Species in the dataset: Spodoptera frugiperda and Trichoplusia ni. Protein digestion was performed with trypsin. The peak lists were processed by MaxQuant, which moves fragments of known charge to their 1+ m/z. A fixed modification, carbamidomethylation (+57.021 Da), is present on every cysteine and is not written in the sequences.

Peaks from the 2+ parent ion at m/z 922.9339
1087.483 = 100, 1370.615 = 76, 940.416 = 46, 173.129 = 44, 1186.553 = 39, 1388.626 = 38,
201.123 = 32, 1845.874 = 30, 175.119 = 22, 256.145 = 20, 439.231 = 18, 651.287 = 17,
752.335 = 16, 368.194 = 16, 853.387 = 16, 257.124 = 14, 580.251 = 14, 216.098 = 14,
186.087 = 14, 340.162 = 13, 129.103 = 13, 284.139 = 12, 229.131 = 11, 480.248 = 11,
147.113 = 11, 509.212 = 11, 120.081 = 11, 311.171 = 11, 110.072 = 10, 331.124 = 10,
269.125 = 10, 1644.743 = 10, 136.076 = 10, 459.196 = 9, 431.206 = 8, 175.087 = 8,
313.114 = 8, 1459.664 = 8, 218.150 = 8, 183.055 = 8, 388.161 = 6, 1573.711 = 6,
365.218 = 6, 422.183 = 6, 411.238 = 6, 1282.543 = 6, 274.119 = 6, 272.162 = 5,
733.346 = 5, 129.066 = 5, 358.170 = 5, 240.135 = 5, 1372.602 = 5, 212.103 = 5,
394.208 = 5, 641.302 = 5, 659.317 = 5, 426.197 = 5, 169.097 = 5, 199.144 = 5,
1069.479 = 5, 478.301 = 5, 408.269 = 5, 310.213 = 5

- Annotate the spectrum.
  120.081 imm(F) | 129.066 int. AG | 173.129 a(2) | 175.119 y(1) | 186.087 int. AGG | 201.123 b(2) | 257.124 int. AGGA | 272.162 b(3) | 274.119 int. AW[Oxidation] | 311.171 b(4)-H2O | 368.194 b(5)-H2O | 388.161 int. GGAW[Oxidation] | 422.183 y(3) | 439.231 b(6)-H2O | 509.212 y(4) | 580.251 y(5) | 641.302 b(7)-H2O | 651.287 y(6) | 659.317 b(7) | 752.335 y(7) | 853.387 y(8) | 940.416 y(9) | 1069.479 y(10)-H2O | 1087.483 y(10) | 1186.553 y(11) | 1370.615 y(12)-H2O | 1388.626 y(12) | 1459.664 y(13) | 1573.711 y(15) | 1644.743 y(16)

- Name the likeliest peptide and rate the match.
  TVAGGAW[Oxidation]VFSTTAASSCR 0.90

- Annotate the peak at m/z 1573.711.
  The peak at m/z 1573.711 comes from y(15), that is, the last 15 residues (GGAWVFSTTAASSCR), charge 1+.

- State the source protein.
  Ribosomal protein L37A (LOC118272060, Q962S6, Spodoptera frugiperda), residues 63 to 80.

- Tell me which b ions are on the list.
  b2, b3 and b7.